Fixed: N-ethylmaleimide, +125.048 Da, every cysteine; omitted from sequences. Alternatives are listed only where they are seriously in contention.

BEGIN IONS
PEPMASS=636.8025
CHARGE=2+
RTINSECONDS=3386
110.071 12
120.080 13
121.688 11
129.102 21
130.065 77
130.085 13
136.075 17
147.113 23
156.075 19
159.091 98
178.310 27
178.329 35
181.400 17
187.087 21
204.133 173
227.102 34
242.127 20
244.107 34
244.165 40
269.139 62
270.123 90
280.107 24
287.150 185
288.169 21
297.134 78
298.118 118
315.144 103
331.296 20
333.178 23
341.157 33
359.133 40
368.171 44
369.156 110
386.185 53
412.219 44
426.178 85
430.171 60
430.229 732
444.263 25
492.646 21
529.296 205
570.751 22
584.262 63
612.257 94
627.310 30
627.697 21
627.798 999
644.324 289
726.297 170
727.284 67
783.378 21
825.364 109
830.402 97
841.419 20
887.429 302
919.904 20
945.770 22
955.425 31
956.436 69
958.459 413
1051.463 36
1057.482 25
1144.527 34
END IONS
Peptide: QWAGWDVPEGK 99%
Theoretical neutral mass: 1271.5935 Da | Mass error: -2.4 ppm | Backbone bonds with an ion: 10 of 10 | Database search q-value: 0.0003 | Neutral mass: 1271.590 Da | Order not fixed by the main ion series: none
Fragment matches: 129.102 (y1-H2O), 130.085 (y1-NH3), 147.113 (y1), 159.091 (Imm-W), 204.133 (y2), 227.102 (int(PE)), 244.107 (int(GW)), 287.150 (a2), 297.134 (b2-H2O), 298.118 (b2-NH3), 315.144 (b2), 333.178 (y3), 359.133 (int(GWD)), 368.171 (b3-H2O), 369.156 (b3-NH3), 386.185 (b3), 412.219 (y4-H2O), 426.178 (b4-NH3), 430.171 (int(AGWD)), 430.229 (y4), 529.296 (y5), 612.257 (b5-NH3), 627.798 (precursor-H2O^2), 644.324 (y6), 726.297 (b6-H2O), 727.284 (b6-NH3), 825.364 (b7-H2O), 830.402 (y7), 887.429 (y8), 958.459 (y9), 1051.463 (b9-H2O), 1144.527 (y10)

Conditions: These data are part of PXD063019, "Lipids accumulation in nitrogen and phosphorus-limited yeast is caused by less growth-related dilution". The study's record names Yarrowia lipolytica and Rhodotorula toruloides. Conditions of this sample: strain: IFO0880; material: cells; method: label-free data-dependent acquisition, Orbitrap Fusion Lumos. Protease used: trypsin. Fragmentation | HCD.